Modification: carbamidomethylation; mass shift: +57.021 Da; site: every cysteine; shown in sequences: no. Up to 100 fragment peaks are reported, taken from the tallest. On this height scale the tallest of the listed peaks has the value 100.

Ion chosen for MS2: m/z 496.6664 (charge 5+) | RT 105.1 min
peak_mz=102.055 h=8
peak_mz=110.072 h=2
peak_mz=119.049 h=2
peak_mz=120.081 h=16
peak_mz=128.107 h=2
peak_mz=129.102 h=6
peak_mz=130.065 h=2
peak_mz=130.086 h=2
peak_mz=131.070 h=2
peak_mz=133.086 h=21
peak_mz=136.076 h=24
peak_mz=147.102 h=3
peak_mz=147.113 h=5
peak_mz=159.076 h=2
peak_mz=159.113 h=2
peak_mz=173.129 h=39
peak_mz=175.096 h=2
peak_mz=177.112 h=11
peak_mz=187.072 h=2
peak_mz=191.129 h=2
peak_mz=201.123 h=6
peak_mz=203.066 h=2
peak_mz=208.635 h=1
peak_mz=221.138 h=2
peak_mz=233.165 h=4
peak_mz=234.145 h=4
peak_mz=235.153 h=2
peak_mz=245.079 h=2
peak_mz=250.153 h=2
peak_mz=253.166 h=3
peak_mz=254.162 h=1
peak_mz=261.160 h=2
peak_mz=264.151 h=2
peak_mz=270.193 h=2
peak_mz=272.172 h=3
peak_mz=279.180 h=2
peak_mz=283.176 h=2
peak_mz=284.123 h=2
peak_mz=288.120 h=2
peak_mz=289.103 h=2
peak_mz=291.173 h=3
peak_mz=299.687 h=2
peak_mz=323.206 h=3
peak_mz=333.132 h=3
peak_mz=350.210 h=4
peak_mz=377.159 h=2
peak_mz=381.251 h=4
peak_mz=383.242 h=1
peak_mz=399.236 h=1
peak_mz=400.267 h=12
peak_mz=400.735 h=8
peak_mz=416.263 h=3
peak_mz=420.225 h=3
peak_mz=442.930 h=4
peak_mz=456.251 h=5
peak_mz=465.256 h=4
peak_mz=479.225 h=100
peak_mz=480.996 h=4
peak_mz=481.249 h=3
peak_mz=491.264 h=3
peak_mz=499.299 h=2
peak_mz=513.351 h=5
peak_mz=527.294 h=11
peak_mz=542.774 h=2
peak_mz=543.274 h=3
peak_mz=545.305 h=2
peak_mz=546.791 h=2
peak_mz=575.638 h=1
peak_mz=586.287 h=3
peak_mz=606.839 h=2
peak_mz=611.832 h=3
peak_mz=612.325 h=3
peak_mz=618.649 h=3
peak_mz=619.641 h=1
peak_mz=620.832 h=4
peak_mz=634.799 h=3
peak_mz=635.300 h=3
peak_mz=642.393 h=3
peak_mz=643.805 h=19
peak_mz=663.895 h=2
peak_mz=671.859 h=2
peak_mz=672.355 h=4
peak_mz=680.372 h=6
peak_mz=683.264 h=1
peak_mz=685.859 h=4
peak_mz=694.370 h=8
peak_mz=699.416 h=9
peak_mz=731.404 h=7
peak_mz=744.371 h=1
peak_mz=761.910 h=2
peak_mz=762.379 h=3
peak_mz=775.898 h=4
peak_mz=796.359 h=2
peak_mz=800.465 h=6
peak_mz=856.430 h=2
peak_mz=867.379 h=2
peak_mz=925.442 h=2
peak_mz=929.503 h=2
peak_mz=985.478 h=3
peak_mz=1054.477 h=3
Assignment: LREQVEERLSFYETGEIPRK (prob. 0.99)
Monoisotopic mass: 2478.2867 Da | Share of listed intensity explained: 34% | Cleavages seen: 14 of 19 | Protein match: Nucleolar protein 56 (NOP56, O00567) | Position in protein: 397-416 | Organism: Homo sapiens | Neutral mass: 2478.296 Da | Order taken from the database: L1-R2, E7-S10, P18-R19
Labelled peaks:
ion	m/z
y1	147.11
y3	400.27
y4	513.35
y5	642.39
y6	699.42
y6²⁺	350.21
y7	800.47
y7²⁺	400.74
y8	929.50
y8²⁺	465.26
y9²⁺	546.79
y14³⁺	575.64
y15³⁺	618.65
b2	270.19
b3	399.24
b4	527.29
b4²⁺	264.15
b10²⁺	620.83
b11²⁺	694.37
b12²⁺	775.90
y1-H2O	129.10
y1-NH3	130.09
y3-NH3	383.24
y8-H2O²⁺	456.25
b2-NH3	253.17
b10-H2O²⁺	611.83
b10-NH3²⁺	612.33
b11-NH3²⁺	685.86
a4	499.30
int(ETG)	288.12
E immonium	102.06
F immonium	120.08
Y immonium	136.08

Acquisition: Origin (species): Homo sapiens. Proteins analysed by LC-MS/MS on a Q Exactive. The proteins had been digested by trypsin. How were the ions fragmented? By HCD.